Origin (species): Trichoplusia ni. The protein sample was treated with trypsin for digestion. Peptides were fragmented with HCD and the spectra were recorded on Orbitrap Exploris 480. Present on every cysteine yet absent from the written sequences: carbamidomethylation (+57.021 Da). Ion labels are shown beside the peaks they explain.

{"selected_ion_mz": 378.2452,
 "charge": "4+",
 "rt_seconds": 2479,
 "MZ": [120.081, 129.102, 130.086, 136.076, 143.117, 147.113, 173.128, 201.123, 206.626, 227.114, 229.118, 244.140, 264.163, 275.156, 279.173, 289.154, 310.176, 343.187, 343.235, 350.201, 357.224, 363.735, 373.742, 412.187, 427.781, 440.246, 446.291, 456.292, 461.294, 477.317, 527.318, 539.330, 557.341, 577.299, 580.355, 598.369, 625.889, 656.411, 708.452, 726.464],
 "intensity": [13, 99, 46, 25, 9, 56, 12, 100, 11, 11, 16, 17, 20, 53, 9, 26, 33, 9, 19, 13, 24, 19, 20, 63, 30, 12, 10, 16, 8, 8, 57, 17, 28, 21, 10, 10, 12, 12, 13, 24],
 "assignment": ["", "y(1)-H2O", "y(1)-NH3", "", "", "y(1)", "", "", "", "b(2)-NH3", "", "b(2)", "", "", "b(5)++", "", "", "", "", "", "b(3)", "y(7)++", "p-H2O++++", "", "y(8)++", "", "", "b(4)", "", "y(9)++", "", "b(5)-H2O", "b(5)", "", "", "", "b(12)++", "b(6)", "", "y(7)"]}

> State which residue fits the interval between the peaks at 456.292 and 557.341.
Delta = 101.049; match: threonine (T) (residue mass 101.048).

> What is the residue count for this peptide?
The peptide is 14 residues long.

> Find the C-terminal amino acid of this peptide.
Residue: lysine (K).

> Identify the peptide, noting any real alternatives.
SRLVTVKGPRGVLK (very strong)

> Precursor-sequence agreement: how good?
The expected m/z is 378.2451, making the error +0.1 ppm.

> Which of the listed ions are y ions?
y1, y7, y8 and y9.

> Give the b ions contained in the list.
b2, b3, b4, b5, b6 and b12.

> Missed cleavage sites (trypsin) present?
The number of missed sites is 3: after R2, K7 and R10.